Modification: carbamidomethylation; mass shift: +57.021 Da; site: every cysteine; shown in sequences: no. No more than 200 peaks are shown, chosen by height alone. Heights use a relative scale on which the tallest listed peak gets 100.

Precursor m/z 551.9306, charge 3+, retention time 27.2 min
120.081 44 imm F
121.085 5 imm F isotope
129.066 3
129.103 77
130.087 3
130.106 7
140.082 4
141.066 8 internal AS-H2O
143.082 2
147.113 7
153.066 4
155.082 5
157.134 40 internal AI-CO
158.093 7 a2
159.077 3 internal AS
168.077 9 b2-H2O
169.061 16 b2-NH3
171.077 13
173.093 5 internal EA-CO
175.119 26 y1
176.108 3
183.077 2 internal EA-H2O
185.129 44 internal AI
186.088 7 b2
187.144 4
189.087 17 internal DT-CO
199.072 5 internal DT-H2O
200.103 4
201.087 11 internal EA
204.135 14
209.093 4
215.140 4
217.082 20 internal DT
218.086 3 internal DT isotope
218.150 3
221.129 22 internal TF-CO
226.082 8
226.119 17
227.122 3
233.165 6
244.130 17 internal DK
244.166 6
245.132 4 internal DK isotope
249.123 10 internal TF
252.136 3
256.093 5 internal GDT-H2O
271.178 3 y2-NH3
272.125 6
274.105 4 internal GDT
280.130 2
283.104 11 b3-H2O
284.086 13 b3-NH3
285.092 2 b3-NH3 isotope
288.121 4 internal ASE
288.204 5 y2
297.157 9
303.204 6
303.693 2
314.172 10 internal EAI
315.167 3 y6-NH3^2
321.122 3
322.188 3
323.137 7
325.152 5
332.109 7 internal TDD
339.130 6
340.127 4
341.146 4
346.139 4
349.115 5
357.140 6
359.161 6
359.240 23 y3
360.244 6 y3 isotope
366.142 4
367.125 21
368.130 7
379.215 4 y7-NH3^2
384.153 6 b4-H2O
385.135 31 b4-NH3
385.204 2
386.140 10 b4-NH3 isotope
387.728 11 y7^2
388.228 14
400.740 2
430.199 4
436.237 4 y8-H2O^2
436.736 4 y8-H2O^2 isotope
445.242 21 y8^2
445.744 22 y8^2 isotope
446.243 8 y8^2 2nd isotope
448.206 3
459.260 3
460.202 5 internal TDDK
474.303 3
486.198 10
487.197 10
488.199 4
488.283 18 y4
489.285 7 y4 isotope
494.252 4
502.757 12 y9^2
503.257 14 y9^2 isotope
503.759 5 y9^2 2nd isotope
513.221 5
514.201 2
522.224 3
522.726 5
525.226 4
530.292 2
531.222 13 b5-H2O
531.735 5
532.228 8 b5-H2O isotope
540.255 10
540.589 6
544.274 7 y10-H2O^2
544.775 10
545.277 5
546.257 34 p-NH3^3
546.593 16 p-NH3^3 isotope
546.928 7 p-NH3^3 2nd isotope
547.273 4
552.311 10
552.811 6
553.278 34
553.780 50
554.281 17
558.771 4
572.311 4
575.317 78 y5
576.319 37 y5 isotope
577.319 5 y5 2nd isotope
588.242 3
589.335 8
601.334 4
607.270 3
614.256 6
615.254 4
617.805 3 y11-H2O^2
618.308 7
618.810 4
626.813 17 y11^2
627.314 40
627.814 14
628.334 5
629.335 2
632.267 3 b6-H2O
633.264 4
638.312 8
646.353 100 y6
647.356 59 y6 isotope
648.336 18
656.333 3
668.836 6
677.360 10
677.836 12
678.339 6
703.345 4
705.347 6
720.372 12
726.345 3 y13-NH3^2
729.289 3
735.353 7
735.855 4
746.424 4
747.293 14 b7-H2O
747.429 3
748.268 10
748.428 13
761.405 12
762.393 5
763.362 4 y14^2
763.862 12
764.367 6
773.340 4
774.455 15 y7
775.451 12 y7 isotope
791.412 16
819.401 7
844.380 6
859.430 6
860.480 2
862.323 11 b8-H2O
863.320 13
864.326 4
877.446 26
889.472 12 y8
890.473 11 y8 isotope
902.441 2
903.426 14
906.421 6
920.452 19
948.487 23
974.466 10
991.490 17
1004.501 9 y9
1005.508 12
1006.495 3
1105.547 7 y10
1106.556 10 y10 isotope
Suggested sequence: QGDTFTDDKASEAIR [99%]
Formula: C68H108N20O28
Share of listed intensity explained: 52%
Cleavages seen: 13 of 14
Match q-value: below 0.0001
Neutral mass: 1652.770 Da

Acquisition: Source organism: Burkholderia sp. H5.7(2011). The sample: strain: SRS-46; genome: SAMN08567954; material: cells; treatment: untreated (no uranium); dose: 0 µM uranium; time: 1 day; medium: 4 M medium with 0.04% yeast extract. Cleaved with trypsin. What were the spectra measured on? Q Exactive.